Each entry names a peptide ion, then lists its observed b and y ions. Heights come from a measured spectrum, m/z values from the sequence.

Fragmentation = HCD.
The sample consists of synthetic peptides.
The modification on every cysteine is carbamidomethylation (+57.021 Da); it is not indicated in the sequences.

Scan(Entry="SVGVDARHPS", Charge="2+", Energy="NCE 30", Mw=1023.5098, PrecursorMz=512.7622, productMz=[838.417,203.103,419.712,822.422,682.327,187.108,567.300,244.129,469.246,781.395,460.241,685.363,340.162,343.198,106.050,391.201,341.667,411.714], height=[100,63,51,43,38,36,27,24,16,12,11,7,5,5,4,4,3,3], ann=["y8","y2","y8^2","b8","y6","b2","y5","b3","y9^2","y7","b9^2","b7","y3","b4","y1","y7^2","y6^2","b8^2"])

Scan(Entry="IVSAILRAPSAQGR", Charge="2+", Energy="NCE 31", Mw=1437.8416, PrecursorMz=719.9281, productMz=[686.358,615.321,175.119,213.160,753.498,371.229,484.313,824.535,1264.737,300.192,613.852,232.140,1079.657,478.275,570.336,1207.716,1008.620,421.733,663.386,534.817,360.199,431.236,842.459], height=[100,81,53,50,47,42,33,25,21,19,18,16,14,12,12,11,10,9,9,8,7,7,4], ann=["y7","y6","y1","b2","b7","b4","b5","b8","b13","b3","y12^2","y2","b11","y9^2","y11^2","b12","b10","y8^2","y13^2","y10^2","y3","y4","y8"])

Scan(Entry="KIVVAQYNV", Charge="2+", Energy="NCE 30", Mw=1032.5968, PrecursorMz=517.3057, productMz=[639.419,440.323,118.086,802.482,232.129,511.360,916.525,341.255,395.193,320.213], height=[100,82,81,55,54,43,43,42,20,18], ann=["b6","b4","y1","b7","y2","b5","b8","b3","y3","b6^2"])

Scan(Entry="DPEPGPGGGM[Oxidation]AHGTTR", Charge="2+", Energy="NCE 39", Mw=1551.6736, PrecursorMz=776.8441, productMz=[529.246,213.087,434.236,606.283,557.757,571.295,342.130,642.332,175.119,480.719,960.432,276.167,1211.559,452.209,1057.484,1114.506,377.214,903.410,846.389,423.698,496.204,789.367,439.182], height=[100,83,74,64,62,54,43,42,23,19,17,14,14,13,13,13,12,10,7,4,4,4,3], ann=["y11^2","b2","y4","y13^2","y12^2","y5","b3","y6","y1","y10^2","y10","y2","y13","y9^2","y11","y12","y3","y9","y8","y8^2","b5","y7","b4"])

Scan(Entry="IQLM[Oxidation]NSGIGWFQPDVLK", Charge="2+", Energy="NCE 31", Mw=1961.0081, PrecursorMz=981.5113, productMz=[571.345,1089.573,242.150,355.234,1259.678,846.472,260.197,1202.657,147.113,1032.551,1460.753,359.265,1346.710,502.269,699.404,760.366], height=[100,55,50,26,23,21,16,13,7,7,7,6,6,5,4,3], ann=["y5","y9","b2","b3","y11","y7","y2","y10","y1","y8","y13","y3","y12","b4","y6","b7"])

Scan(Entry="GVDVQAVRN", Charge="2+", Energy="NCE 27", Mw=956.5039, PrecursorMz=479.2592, productMz=[587.326,801.421,272.124,459.267,157.097,686.394,289.162,388.230,570.288,371.193,669.357,294.167,825.458,133.061,343.701,499.251], height=[100,82,65,58,32,27,22,22,18,13,9,6,6,5,4,3], ann=["y5","y7","b3","y4","b2","y6","y2","y3","b6","b4","b7","y5^2","b8","y1","y6^2","b5"])

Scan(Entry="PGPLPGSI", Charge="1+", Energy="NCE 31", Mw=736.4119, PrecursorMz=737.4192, productMz=[373.208,365.218,252.134,155.081,462.271,583.345,606.325,519.293,640.366,219.134,486.292,276.155,132.102], height=[100,70,48,32,8,8,8,6,6,5,5,3,1], ann=["y4","b4","b3","b2","b5","y6","b7","b6","y7","y2","y5","y3","y1"])

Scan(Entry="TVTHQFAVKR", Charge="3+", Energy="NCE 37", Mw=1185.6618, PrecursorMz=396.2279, productMz=[175.119,748.446,620.388,473.319,443.256,402.282,303.214,201.123,493.780,885.505], height=[100,68,57,29,25,24,20,17,6,4], ann=["y1","y6","y5","y4","y7^2","y3","y2","b2","y8^2","y7"])

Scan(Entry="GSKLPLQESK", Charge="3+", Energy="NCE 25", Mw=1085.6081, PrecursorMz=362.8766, productMz=[483.293,386.240,491.246,234.145,363.187,242.150,701.383,147.113,596.377,351.195,604.330,273.156,471.785,145.061,298.692,246.127,814.467,515.301,362.721,407.737], height=[100,98,76,57,43,37,28,22,18,16,15,12,12,7,6,5,5,4,2,2], ann=["b5","b4","y4","y2","y3","b5^2","y6","y1","b6","y6^2","y5","b3","y8^2","b2","b6^2","y4^2","y7","y9^2","b7^2","y7^2"])

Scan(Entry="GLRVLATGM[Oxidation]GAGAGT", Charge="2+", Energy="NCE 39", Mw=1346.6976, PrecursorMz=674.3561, productMz=[768.473,539.366,610.404,177.087,327.214,711.451,120.066,972.530,426.282,486.768,458.258,384.740,1100.588,915.508,171.113,1043.567,305.146,433.204,550.798,1171.625,248.124,356.229], height=[100,53,53,48,47,30,28,28,23,22,20,17,14,12,8,6,5,3,3,3,2,2], ann=["b8","b5","b6","y2","b3","b7","y1","b10","b4","b10^2","b9^2","b8^2","b12","b9","b2","b11","y4","y6","b12^2","b13","y3","b7^2"])